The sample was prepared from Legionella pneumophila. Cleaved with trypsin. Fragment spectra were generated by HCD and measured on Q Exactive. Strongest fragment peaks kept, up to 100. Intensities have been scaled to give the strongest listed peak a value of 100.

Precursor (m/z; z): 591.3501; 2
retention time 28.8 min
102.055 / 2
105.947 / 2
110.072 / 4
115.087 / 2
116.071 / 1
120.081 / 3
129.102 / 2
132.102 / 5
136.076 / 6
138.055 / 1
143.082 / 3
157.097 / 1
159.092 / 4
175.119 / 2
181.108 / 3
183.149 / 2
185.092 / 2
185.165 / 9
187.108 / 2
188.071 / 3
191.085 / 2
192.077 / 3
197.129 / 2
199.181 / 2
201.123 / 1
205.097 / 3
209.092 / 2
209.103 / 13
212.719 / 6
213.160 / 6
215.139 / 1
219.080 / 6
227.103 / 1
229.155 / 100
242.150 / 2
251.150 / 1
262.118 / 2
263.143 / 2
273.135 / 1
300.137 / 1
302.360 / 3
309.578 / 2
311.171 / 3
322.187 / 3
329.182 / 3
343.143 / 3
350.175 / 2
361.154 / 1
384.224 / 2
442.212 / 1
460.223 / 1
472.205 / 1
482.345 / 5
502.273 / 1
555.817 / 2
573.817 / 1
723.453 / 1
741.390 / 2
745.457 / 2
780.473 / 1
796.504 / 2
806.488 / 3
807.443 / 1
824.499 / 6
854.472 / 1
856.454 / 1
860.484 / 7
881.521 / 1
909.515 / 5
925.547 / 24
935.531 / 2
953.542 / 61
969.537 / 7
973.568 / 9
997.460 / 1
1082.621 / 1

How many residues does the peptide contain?
11 residues.

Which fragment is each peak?
132.102	y1
229.155	y2
856.454	y8
969.537	y9
1082.621	y10
213.160	b2
482.345	b4
723.453	b7
824.499	b8
953.542	b9
806.488	b8-18
935.531	b9-18
185.165	a2
796.504	a8
925.547	a9
157.097	internal PS-28
185.092	internal PS
209.092	internal EP-18
227.103	internal EP
472.205	internal PSGTE
102.055	immonium E

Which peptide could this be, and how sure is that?
VLLRPSGTEPL
How sure: secure